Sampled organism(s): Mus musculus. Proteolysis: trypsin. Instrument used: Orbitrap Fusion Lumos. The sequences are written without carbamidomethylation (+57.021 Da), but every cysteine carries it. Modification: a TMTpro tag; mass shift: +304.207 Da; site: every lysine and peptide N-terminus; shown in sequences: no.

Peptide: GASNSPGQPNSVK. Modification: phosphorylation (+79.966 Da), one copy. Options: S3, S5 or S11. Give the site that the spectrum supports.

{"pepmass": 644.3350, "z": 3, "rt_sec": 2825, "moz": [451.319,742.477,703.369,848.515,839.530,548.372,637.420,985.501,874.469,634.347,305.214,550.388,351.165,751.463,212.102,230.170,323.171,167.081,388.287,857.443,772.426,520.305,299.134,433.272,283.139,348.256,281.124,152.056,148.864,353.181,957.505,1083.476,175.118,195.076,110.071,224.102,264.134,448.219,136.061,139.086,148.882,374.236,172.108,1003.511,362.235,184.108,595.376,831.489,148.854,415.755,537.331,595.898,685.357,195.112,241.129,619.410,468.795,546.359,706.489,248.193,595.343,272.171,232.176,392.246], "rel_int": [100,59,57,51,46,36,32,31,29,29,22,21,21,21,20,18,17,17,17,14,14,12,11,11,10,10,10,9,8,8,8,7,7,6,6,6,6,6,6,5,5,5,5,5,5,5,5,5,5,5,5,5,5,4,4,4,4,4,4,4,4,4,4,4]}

Take b(3) at 520.305 and b(4) at 634.347: this evidence fits S5 and not S3. y(3) at 637.420, y(4) at 751.463 and y(5) at 848.515 can be matched with the modification on S5, but not with it on S11. Site = S5; peptide = GASNS[+79.9663]PGQPNSVK.

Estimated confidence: confident, 99%
Matched peaks: 451.319 is y(1), 550.388 is y(2), 637.420 is y(3), 751.463 is y(4), 848.515 is y(5), 362.235 is b(1), 433.272 is b(2), 520.305 is b(3), 634.347 is b(4), 1083.476 is b(8), 619.410 is y(3)-H2O, 831.489 is y(5)-NH3, 415.755 is y(5)-H2O^2+, 703.369 is b(5)-H3PO4, 857.443 is b(7)-H3PO4, 985.501 is b(8)-H3PO4, 184.108 is internal-PN-CO, 212.102 is internal-PN, 281.124 is internal-PNS-H2O, 283.139 is internal-PGQ, 299.134 is internal-PNS, 305.214 is cleaved tag